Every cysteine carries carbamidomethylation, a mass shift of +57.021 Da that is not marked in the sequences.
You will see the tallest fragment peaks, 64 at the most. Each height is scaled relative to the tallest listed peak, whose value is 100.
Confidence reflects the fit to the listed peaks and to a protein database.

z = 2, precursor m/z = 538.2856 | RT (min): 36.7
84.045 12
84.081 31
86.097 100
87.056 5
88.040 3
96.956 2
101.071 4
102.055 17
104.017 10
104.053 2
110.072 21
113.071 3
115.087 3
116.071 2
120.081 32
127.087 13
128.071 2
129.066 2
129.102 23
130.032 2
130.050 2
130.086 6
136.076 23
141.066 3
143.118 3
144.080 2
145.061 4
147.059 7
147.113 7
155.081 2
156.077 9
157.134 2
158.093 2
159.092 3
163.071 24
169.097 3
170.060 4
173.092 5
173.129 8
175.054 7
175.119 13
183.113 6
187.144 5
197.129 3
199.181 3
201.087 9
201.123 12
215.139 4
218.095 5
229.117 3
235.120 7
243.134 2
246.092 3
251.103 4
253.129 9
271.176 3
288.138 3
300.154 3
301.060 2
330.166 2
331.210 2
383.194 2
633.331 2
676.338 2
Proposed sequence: no reliable match

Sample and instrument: Peptides were produced with trypsin as the protease. Dissociation method: HCD.